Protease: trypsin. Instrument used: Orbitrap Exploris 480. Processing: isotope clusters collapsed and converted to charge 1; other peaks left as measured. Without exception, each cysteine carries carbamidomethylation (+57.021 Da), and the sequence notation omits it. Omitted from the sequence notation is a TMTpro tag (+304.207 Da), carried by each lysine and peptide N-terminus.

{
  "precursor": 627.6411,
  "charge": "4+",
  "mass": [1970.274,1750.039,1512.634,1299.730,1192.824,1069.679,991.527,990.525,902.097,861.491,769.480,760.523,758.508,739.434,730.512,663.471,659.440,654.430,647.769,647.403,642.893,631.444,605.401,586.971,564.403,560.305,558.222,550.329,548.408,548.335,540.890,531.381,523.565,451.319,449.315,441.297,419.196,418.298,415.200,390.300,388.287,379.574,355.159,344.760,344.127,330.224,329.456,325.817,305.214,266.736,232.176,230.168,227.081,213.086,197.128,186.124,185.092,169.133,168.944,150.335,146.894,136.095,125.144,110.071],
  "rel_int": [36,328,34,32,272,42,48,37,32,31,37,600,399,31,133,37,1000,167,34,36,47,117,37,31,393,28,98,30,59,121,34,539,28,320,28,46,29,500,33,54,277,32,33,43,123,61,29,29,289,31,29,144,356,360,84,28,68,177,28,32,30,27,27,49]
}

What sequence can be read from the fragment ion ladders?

Taking the precursor at m/z 627.6411 with its charge of 4+, we get a neutral mass of 2506.535 Da.

y ladder (C-terminus first), start = water + proton (19.018):
y1 451.319: +432.301 = K(+304.21)
y2 564.403: +113.084 = L/I
y3 663.471: +99.068 = V
y4 760.523: +97.052 = P
y5 1192.824: +432.301 = K(+304.21)
y 1750.039: +557.215 = unidentified residues
Spacing between the final y ion and MH+: 757.50 = unidentified residues

b series | from N-terminus | start H+ (1.007):
b1 418.298: +417.291 = L/I with the terminal +304.21
b2 531.381: +113.083 = L/I
b3 659.440: +128.059 = Q
b4 758.508: +99.068 = V

Result: LLQV[gap 557.215]KPVLK, incomplete where a mass is shown. L = Leu or Ile.

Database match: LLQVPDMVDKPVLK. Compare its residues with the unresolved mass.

PDMVD weighs 557.216, for the gap of 557.215.
Total: 2506.538 Da calculated, 2506.535 Da from the precursor.

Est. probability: 0.99
Peak assignments: 451.319 [y1+]; 564.403 [y2+]; 663.471 [y3+]; 760.523 [y4+]; 1192.824 [y5+]; 654.430 [y6++]; 769.480 [y8++]; 1750.039 [y10+]; 418.298 [b1+]; 531.381 [b2+]; 659.440 [b3+]; 758.508 [b4+]; 390.300 [a1+]; 631.444 [a3+]; 730.512 [a4+]; 169.133 [VP-CO internal]; 185.092 [PD-CO internal]; 197.128 [VP internal]; 213.086 [PD internal]; 344.127 [PDM internal]; 548.335 [DK internal]; 558.222 [PDMVD internal]; 647.403 [VDK internal]; 990.525 [PDMVDK internal]; 305.214 [intact tag]